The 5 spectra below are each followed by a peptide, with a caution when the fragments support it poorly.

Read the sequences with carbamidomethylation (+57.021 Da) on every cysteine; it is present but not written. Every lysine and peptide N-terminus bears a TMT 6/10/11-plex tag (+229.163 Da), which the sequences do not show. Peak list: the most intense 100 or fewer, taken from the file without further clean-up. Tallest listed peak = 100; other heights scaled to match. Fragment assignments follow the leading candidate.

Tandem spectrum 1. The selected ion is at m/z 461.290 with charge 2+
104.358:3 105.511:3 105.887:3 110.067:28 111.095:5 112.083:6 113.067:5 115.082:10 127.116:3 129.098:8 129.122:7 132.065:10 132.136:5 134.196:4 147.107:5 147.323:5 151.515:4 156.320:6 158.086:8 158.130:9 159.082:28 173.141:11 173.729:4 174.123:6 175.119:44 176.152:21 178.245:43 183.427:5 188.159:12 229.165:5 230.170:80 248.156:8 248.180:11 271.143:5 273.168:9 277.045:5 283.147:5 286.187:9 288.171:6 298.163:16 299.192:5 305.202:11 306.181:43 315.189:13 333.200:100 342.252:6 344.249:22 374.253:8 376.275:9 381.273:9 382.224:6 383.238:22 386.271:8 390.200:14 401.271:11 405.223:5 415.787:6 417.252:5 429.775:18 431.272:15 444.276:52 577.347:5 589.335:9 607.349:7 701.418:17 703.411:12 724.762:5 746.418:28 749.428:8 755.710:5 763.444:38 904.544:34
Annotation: no assignments
Rank 1: not identified

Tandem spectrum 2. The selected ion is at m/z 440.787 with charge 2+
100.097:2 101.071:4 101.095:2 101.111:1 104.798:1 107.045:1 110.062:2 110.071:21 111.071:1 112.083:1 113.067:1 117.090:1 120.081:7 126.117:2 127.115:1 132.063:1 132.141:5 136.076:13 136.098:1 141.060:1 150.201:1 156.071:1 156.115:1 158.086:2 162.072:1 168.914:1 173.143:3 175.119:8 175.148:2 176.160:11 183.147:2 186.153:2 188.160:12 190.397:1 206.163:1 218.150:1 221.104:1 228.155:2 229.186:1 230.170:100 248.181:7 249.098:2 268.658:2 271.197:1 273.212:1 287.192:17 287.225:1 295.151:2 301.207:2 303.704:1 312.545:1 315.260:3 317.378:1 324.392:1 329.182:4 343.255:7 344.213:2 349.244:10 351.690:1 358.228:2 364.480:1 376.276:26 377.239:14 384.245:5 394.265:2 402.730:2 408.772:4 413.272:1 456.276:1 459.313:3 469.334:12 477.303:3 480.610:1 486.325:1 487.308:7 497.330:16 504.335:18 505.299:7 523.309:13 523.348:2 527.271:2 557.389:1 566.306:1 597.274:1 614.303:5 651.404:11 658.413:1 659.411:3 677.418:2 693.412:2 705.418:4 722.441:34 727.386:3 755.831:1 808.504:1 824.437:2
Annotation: no assignments
Rank 1: no reliable match

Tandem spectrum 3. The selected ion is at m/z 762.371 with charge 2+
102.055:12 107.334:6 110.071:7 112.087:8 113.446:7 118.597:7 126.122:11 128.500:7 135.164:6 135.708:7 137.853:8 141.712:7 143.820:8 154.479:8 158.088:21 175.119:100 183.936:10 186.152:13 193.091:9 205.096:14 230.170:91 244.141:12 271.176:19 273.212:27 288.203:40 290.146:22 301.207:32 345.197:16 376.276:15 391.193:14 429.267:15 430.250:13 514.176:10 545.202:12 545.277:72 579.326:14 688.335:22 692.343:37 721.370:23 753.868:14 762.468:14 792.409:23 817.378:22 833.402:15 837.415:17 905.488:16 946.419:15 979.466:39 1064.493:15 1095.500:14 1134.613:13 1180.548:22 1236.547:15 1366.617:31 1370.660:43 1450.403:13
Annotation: {"102.055": "immonium E", "112.087": "immonium R-NH3", "126.122": "reporter", "175.119": "y1", "230.170": "intact tag", "271.176": "y2-NH3", "273.212": "a1", "288.203": "y2", "301.207": "b1", "430.250": "b2", "545.202": "PCGTE internal", "545.277": "b3", "692.343": "b4", "979.466": "y8", "1236.547": "b9"}
Rank 1: AEDFPCGTELR 0.80; alternatively other 0.20

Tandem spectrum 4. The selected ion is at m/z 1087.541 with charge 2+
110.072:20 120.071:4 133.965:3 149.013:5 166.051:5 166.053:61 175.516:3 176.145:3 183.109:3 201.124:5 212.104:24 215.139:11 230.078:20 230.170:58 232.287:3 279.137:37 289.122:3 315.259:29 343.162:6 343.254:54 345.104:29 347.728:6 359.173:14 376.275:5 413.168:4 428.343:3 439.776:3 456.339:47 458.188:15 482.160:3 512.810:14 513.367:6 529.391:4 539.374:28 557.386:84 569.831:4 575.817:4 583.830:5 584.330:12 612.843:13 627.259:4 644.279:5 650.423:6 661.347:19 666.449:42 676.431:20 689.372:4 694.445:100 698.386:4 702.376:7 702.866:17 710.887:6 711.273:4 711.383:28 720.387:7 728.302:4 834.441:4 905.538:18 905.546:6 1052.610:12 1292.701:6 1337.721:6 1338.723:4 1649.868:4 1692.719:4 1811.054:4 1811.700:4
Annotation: no assignments
Rank 1: unassigned

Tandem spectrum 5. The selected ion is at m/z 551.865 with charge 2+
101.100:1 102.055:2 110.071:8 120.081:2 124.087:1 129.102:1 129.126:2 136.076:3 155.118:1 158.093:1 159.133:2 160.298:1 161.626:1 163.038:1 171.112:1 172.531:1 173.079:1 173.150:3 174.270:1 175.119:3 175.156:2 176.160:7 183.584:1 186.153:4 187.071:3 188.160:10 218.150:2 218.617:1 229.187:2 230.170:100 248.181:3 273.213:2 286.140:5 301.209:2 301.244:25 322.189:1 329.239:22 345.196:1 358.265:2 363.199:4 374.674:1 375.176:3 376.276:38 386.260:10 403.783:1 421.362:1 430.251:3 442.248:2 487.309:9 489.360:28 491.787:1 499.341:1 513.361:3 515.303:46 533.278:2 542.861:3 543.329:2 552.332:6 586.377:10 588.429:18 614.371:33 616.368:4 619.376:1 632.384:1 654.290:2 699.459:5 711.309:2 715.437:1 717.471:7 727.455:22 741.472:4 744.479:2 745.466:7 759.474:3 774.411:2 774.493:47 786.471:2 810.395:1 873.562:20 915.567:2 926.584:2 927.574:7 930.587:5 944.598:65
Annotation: no assignments
Rank 1: none found

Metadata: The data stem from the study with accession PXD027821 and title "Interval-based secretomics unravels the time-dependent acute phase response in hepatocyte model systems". The specimen is from Homo sapiens. The study measures time-resolved protein secretion of the hepatocyte cell lines HepG2 and HepaRG after acute-phase stimulation with IL1b or IL6, using short serum-free collection windows over several days. It also tests ADAM and matrix metalloprotease inhibitors, such as TAPI-0, for their effect on cell surface shedding. Samples were multiplexed with TMT labels. The digest was prepared with trypsin. Measurements were performed with Q Exactive as the instrument.